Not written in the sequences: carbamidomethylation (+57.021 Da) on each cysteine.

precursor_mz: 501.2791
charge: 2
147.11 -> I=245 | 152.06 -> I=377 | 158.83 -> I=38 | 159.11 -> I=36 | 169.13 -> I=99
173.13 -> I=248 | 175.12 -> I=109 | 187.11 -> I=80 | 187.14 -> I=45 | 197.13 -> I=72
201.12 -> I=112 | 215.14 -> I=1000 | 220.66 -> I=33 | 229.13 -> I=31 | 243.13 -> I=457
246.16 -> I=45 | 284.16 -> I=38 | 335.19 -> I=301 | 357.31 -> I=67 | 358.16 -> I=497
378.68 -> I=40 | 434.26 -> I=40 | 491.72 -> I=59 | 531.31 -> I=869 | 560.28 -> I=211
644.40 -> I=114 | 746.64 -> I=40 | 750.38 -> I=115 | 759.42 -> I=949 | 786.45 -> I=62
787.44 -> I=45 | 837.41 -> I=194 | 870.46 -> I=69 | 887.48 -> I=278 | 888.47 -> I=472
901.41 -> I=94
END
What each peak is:
- y1, 147.11
- y3, 335.19
- y4, 434.26
- y5, 531.31
- y6, 644.40
- y7, 759.42
- y8, 888.47
- b2, 243.13
- b3, 358.16
- y8-H2O, 870.46
- a2, 215.14
- int VS-CO, 159.11
- int PV-CO, 169.13
- int VS, 187.11
- int PV, 197.13
- int PVS, 284.16
Peptide call: LEDLPVSTK (near certain)
Precursor error: -0.4 ppm; Backbone bonds with an ion: 7 of 8; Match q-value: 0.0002

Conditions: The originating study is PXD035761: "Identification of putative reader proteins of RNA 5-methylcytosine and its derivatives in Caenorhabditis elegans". Species: Caenorhabditis elegans. The sample: material: whole worm lysate, RNA bait pulldown; time: gravid adult; medium: NGM plates with E. coli HB101. The digesting enzyme was trypsin. MS instrument: Q Exactive. Peaks come from MaxQuant's processed lists, in which most multiply charged fragments are given as 1+.